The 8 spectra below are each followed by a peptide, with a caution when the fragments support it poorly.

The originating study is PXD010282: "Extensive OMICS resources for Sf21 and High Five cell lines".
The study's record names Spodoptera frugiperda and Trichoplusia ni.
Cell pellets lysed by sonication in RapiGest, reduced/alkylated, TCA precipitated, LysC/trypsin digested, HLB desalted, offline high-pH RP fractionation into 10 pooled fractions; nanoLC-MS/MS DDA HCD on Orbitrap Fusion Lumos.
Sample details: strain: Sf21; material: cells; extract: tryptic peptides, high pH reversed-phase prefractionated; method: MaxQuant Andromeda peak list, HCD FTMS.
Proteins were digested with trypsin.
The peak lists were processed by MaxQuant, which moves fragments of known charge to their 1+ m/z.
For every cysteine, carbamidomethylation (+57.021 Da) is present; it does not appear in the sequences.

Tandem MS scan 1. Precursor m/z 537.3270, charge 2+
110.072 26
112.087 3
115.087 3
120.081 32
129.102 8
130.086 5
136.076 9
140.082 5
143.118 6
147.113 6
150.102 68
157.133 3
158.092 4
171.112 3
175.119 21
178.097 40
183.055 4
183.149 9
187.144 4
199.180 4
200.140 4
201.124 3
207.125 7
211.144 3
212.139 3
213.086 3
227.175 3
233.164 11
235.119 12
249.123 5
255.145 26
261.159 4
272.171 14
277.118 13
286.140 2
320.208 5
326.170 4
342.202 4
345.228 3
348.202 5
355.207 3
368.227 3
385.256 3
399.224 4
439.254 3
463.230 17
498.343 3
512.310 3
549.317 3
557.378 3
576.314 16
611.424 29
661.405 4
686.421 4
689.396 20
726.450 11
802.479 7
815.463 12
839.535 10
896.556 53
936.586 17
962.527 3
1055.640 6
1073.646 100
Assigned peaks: 175.119 -> y1 +R, 272.171 -> y2 +P, 385.256 -> y3 +L, 689.396 -> b6, 802.479 -> b7 +L, 158.092 -> y1-NH3, 255.145 -> y2-NH3, 368.227 -> y3-NH3, 212.139 -> b2-H2O, 661.405 -> a6, 1073.646 -> prec, 112.087 -> imm(R-NH3), 120.081 -> imm(F)
Match: KTFALQLPR (prob. 0.35)

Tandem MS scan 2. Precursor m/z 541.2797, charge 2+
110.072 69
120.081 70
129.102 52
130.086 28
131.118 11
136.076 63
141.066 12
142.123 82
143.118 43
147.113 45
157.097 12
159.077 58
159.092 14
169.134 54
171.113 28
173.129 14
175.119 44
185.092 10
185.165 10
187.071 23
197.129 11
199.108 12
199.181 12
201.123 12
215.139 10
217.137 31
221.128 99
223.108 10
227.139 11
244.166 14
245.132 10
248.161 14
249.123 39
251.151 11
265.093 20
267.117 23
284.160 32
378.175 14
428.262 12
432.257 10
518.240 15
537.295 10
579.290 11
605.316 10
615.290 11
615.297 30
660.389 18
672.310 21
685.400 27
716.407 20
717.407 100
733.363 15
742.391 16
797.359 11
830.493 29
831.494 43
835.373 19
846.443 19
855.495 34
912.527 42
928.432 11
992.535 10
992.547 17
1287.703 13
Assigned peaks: no ion series assigned
Match: no confident match

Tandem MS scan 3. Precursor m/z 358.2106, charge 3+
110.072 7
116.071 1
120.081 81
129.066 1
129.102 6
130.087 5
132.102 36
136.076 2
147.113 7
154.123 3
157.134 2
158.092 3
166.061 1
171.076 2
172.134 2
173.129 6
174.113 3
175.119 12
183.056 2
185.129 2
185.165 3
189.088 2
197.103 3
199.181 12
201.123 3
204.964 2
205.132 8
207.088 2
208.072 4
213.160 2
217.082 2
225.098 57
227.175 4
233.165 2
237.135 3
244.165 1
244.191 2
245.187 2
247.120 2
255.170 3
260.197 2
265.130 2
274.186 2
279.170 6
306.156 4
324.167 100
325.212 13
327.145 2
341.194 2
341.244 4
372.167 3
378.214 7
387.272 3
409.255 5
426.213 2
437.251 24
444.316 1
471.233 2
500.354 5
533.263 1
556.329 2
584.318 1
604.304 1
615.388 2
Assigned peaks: no ion series assigned
Match: unassigned

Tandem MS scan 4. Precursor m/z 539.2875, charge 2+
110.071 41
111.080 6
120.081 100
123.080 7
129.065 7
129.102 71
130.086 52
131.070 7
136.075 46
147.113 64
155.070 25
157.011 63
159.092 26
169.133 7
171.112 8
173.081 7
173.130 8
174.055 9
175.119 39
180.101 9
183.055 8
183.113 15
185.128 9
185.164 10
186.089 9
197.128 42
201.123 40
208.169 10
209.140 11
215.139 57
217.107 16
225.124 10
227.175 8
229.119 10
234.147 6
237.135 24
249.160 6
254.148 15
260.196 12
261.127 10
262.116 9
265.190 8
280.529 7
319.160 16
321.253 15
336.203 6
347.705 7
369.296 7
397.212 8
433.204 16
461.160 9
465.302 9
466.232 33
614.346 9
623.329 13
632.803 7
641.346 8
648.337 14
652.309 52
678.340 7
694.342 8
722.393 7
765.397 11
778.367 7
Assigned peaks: no ion series assigned
Match: none found

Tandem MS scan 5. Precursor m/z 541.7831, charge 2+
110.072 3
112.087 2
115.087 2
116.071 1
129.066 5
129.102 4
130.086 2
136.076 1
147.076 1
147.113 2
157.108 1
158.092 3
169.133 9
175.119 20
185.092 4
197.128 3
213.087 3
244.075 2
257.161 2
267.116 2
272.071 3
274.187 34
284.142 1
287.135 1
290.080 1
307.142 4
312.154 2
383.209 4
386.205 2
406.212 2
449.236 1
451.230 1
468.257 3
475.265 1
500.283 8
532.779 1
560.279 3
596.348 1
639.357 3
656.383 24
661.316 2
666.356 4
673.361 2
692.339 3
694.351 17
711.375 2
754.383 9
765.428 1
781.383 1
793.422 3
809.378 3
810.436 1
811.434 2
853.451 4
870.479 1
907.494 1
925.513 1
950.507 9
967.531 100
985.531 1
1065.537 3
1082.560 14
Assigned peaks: no ion series assigned
Match: none found

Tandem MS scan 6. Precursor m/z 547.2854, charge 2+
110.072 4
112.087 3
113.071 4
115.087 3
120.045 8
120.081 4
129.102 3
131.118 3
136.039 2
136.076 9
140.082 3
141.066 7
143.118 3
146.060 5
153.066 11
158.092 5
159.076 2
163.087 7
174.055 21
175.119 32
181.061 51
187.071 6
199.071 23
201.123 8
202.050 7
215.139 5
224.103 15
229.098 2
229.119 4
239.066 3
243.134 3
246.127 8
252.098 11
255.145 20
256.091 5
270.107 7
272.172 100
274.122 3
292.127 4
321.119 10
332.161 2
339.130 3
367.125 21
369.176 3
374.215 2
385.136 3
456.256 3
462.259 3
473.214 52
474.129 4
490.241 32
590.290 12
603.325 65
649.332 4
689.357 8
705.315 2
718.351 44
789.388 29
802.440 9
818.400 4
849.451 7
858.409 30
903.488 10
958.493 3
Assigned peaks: no ion series assigned
Match: unknown

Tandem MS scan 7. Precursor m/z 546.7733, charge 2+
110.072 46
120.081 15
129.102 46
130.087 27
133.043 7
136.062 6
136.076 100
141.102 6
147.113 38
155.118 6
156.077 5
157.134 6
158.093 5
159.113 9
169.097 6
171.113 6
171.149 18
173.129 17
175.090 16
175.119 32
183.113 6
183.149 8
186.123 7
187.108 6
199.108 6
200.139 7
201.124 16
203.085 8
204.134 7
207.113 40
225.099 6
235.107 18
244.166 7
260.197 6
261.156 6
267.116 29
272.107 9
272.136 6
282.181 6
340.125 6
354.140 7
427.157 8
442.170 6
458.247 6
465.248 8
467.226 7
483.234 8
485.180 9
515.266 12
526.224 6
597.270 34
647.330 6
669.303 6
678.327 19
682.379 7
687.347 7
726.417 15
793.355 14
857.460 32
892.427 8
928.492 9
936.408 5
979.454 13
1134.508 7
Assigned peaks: no ion series assigned
Match: no confident match

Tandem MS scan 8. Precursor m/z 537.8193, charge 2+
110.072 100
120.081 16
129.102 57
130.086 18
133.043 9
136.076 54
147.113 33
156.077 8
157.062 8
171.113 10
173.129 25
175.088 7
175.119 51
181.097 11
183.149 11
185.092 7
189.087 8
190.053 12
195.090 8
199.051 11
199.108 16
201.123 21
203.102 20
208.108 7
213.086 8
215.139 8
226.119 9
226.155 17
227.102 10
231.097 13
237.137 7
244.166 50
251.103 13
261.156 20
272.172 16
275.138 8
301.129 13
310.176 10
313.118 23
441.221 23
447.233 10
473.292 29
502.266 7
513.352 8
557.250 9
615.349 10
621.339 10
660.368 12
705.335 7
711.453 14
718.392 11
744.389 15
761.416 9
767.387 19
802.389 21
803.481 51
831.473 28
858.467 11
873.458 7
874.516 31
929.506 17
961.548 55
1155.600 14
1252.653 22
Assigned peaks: 147.113 -> y1 +K, 244.166 -> y2 +P, 711.453 -> y6, 874.516 -> y7 +Y, 961.548 -> y8 +S, 201.123 -> b2 +LS, 621.339 -> b5 +YTR, 718.392 -> b6 +P, 831.473 -> b7 +I, 129.102 -> y1-H2O, 130.086 -> y1-NH3, 226.155 -> y2-H2O, 173.129 -> a2, 803.481 -> a7, 136.076 -> imm(Y)
Match: LSYTRPIPK (prob. 0.98)
Intensity explained: 39%